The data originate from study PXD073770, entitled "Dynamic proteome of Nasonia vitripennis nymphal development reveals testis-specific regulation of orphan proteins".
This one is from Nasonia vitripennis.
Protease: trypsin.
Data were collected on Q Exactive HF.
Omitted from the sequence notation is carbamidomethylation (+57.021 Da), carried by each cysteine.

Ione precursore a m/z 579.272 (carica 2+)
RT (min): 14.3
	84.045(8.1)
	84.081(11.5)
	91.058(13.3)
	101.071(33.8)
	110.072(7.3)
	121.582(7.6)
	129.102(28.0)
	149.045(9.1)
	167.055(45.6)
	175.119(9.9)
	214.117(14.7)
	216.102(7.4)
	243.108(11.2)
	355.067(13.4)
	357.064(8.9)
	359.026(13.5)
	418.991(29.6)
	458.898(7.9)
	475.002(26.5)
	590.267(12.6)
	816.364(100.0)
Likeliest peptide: VNQPEPTGCR
Probability correct: 90%
Competing matches: n/a
Chemical formula: C46H76N16O17S; Bond coverage: 4 of 9; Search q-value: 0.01; From protein: Tyrosinase copper-binding domain-containing protein (100116823, A0A7M6UVN2); Location: 613-622; Taxon: Nasonia vitripennis; Measured neutral mass: 1156.529 Da
Assignments: 84.045 (immonium E-H2O) | 101.071 (immonium Q) | 175.119 (y1) | 214.117 (b2) | 590.267 (y5) | 816.364 (y7)